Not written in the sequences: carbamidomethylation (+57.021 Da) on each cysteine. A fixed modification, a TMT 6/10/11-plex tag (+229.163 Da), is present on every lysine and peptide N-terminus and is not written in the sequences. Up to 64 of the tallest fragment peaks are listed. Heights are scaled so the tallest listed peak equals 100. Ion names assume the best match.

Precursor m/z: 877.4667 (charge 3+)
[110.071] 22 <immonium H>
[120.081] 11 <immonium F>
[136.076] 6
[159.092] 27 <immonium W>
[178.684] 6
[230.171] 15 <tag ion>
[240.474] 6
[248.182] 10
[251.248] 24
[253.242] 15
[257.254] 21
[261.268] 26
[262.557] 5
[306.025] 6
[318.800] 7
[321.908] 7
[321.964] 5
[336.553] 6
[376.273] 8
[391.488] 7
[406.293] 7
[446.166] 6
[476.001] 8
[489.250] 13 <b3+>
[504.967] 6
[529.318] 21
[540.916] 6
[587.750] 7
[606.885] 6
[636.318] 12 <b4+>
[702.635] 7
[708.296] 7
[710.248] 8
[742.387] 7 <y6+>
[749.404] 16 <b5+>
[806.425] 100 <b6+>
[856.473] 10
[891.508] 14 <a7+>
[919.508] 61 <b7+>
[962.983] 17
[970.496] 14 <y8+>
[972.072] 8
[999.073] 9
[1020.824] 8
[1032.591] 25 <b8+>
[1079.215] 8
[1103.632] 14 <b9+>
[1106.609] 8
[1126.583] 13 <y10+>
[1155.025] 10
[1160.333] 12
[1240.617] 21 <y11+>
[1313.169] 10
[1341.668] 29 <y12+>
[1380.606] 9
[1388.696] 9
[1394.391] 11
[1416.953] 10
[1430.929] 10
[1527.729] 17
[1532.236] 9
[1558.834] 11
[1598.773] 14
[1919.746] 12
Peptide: GSDFLGILAWTNGVDLETVHTR
Chance of being right: 0.99
Could also be: none
Elemental formula: C115[13C]4H185N30[15N]O36
Matched intensity: 47%
Cleavages seen: 12 of 21
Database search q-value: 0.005
Observed mass: 2629.378 Da

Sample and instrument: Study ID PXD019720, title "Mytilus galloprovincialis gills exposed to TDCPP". Taxon: Mytilus galloprovincialis. Gill proteins extracted in urea/thiourea/CHAPS, pooled (4 gills), acetone-precipitated, reduced, alkylated, trypsin-digested, TMT6plex-labelled, high-pH reversed-phase fractionated (8 fractions); nanoLC-MS/MS on an LTQ Orbitrap Elite. Enzyme used for proteolysis: trypsin. Source instrument: LTQ Orbitrap Elite.